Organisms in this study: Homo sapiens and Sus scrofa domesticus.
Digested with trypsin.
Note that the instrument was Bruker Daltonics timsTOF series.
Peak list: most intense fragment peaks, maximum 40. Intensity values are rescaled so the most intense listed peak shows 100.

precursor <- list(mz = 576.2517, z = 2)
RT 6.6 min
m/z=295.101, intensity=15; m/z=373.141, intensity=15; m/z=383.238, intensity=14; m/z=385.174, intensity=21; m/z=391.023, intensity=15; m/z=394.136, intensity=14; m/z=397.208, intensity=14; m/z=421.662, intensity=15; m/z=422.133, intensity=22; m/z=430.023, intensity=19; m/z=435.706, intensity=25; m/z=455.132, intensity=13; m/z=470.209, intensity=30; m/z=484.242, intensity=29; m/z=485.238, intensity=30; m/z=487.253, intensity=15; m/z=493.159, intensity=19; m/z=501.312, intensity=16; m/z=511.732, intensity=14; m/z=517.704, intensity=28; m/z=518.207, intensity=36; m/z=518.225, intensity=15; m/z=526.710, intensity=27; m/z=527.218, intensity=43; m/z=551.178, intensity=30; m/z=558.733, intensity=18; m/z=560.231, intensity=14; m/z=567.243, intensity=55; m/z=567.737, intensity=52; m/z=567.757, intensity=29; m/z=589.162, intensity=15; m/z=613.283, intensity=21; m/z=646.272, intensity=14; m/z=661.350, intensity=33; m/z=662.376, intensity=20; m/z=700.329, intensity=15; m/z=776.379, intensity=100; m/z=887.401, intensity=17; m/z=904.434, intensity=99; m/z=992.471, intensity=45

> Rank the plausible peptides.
{"C(cam)SQDC(cam)QVVR": 0.99}

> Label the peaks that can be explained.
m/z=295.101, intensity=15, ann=?; m/z=373.141, intensity=15, ann=?; m/z=383.238, intensity=14, ann=?; m/z=385.174, intensity=21, ann=?; m/z=391.023, intensity=15, ann=?; m/z=394.136, intensity=14, ann=?; m/z=397.208, intensity=14, ann=?; m/z=421.662, intensity=15, ann=?; m/z=422.133, intensity=22, ann=?; m/z=430.023, intensity=19, ann=?; m/z=435.706, intensity=25, ann=?; m/z=455.132, intensity=13, ann=?; m/z=470.209, intensity=30, ann=?; m/z=484.242, intensity=29, ann=?; m/z=485.238, intensity=30, ann=?; m/z=487.253, intensity=15, ann=?; m/z=493.159, intensity=19, ann=?; m/z=501.312, intensity=16, ann=y4; m/z=511.732, intensity=14, ann=?; m/z=517.704, intensity=28, ann=?; m/z=518.207, intensity=36, ann=?; m/z=518.225, intensity=15, ann=?; m/z=526.710, intensity=27, ann=?; m/z=527.218, intensity=43, ann=?; m/z=551.178, intensity=30, ann=?; m/z=558.733, intensity=18, ann=?; m/z=560.231, intensity=14, ann=?; m/z=567.243, intensity=55, ann=parent-H2O++; m/z=567.737, intensity=52, ann=parent-NH3++; m/z=567.757, intensity=29, ann=?; m/z=589.162, intensity=15, ann=?; m/z=613.283, intensity=21, ann=?; m/z=646.272, intensity=14, ann=?; m/z=661.350, intensity=33, ann=y5; m/z=662.376, intensity=20, ann=?; m/z=700.329, intensity=15, ann=?; m/z=776.379, intensity=100, ann=y6; m/z=887.401, intensity=17, ann=y7-NH3; m/z=904.434, intensity=99, ann=y7; m/z=992.471, intensity=45, ann=?

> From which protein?
Mucin-5AC (MUC5AC, P98088, Homo sapiens), residues 4812 to 4820.

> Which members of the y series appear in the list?
y4, y5, y6 and y7.

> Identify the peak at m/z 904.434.
m/z 904.434 is identified as y7, representing the last 7 residues (QDCQVVR), charge 1+.